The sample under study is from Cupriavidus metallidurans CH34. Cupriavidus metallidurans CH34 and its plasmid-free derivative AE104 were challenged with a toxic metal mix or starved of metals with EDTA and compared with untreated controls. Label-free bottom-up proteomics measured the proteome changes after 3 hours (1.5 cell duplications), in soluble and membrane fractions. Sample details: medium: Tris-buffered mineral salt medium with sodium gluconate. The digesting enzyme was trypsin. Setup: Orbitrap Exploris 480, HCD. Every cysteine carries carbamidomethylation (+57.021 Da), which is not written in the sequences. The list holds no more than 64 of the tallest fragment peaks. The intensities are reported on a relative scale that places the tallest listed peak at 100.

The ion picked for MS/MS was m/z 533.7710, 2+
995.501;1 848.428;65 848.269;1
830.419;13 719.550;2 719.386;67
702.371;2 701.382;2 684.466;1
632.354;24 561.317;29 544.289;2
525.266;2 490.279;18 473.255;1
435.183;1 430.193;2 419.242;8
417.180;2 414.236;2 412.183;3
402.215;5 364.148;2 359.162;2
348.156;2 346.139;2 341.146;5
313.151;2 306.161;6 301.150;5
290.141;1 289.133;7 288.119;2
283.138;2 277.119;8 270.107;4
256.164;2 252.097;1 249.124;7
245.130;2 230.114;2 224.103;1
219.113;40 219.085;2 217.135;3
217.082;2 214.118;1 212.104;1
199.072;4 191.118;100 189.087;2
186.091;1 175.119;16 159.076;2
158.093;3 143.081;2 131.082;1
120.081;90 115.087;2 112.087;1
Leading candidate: AFESAAALMR (secure, 99%)
Chemical formula: C46H75N13O14S
Theoretical neutral mass: 1065.5277 Da
Precursor mass error: -0.3 ppm
Explained intensity: 94%
Backbone bonds with an ion: 9 of 9
Taxon: Cupriavidus metallidurans
Annotated peaks:
112.09	R-NH3 immonium
115.09	int(AA-CO)
120.08	F immonium
131.08	int(SA-CO)
143.08	int(AA)
158.09	y1-NH3
159.08	int(SA)
175.12	y1
189.09	int(ES-CO)
191.12	a2
199.07	int(ES-H2O)
212.10	int(SAA-H2O)
214.12	int(AAA)
217.08	int(ES)
217.14	int(LM-CO)
219.11	b2
230.11	int(SAA)
245.13	int(LM)
249.12	int(FE-CO)
256.16	int(AAL)
270.11	int(ESA-H2O)
277.12	int(FE)
288.12	int(ESA)
289.13	y2-NH3
301.15	int(SAAA)
306.16	y2
346.14	int(FES-H2O)
348.16	b3
364.15	int(FES)
402.22	y3-NH3
417.18	b4-H2O
419.24	y3
435.18	b4
473.26	y4-NH3
490.28	y4
544.29	y5-NH3
561.32	y5
632.35	y6
701.38	y7-H2O
719.39	y7
830.42	y8-H2O
848.43	y8
995.50	y9